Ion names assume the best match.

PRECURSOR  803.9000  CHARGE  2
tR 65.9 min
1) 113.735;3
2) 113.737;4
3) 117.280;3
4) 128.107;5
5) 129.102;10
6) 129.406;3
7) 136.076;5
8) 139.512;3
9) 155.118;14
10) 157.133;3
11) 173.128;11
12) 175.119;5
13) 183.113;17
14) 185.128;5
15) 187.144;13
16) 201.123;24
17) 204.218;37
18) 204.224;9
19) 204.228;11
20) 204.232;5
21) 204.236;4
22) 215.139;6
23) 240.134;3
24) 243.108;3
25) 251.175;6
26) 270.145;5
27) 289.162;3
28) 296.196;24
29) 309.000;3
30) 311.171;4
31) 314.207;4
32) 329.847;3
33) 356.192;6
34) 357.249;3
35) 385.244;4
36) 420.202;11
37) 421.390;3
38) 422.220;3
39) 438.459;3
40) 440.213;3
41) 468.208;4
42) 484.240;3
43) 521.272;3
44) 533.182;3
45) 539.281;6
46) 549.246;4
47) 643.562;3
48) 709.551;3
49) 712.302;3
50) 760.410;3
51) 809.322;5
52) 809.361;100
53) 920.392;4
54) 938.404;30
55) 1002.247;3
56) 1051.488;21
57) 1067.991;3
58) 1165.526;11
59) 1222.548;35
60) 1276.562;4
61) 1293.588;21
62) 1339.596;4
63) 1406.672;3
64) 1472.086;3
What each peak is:
| m/z | ion |
|---|---|
| 175.119 | y1 |
| 289.162 | y2 |
| 420.202 | y3 |
| 549.246 | y4 |
| 712.302 | y5 |
| 809.361 | y6 |
| 938.404 | y7 |
| 1051.488 | y8 |
| 1165.526 | y9 |
| 1222.548 | y10 |
| 1293.588 | y11 |
| 1406.672 | y12 |
| 201.123 | b2 |
| 314.207 | b3 |
| 385.244 | b4 |
| 920.392 | y7-H2O |
| 1276.562 | y11-NH3 |
| 183.113 | b2-H2O |
| 296.196 | b3-H2O |
| 539.281 | b6-NH3 |
| 173.128 | a2 |
| 357.249 | a4 |
| 157.133 | int IA-CO |
| 185.128 | int IA |
| 187.144 | int TI-CO |
| 215.139 | int TI |
| 243.108 | int AGN |
| 356.192 | int IAGN |
| 136.076 | Imm-Y |
Candidates, best first:
* VTIAGNLEPYEMNR [99%]
Formula: C69H111N19O23S; Calculated monoisotopic mass: 1605.7821 Da; Error: +2.1 ppm

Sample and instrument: Digestion enzyme: trypsin. The data come from Q Exactive.